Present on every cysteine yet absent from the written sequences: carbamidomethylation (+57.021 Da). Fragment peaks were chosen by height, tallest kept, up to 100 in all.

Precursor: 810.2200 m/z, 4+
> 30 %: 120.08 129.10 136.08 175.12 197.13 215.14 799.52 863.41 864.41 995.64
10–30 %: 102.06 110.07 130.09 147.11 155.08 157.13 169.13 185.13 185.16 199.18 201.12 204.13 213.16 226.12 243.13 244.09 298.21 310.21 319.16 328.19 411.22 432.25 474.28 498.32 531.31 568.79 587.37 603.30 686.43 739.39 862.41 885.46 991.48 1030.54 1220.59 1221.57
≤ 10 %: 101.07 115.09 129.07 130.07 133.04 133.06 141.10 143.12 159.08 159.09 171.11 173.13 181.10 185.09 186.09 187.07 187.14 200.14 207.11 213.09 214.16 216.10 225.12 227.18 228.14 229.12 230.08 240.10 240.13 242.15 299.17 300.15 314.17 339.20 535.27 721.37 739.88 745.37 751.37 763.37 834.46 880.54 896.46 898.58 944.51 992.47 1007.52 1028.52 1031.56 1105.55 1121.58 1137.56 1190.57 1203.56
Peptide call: IEASKNELHNLLDKPQLQGIPVLVLGNKR via the M+1 peak - strong
Mods: none
Theoretical neutral mass: 3235.8405 Da
Explained intensity: 32%
Cleavages seen: 11 of 28
Taxon: Homo sapiens
Neutral mass: 3236.851 Da (M+1 peak)
Residues the ladder does not order: I1-E2, S4-N10, L11-D13, K14-I20, G26-K28
Peak annotations:
m/z 101.07: imm Q
m/z 102.06: imm E
m/z 110.07: imm H
m/z 175.12: y1+
m/z 215.14: a2+
m/z 225.12: b2-H2O+
m/z 243.13: b2+
m/z 299.17: internal-LQG
m/z 310.21: internal-IPV
m/z 314.17: b3+
m/z 339.20: internal-PQL
m/z 474.28: y4+
m/z 498.32: y9++
m/z 568.79: b10++
m/z 587.37: y5+
m/z 686.43: y6+
m/z 739.39: b13++
m/z 799.52: y7+
m/z 898.58: y8+
m/z 995.64: y9+

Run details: Sample source (organism): Homo sapiens. Recorded for this sample: material: primary fibroblasts; treatment: interleukin 1-beta; extract: cytoplasmic fraction; method: Q Exactive, data-dependent, label-free. The peptides come from proteins digested with trypsin. Fragmentation mode: HCD.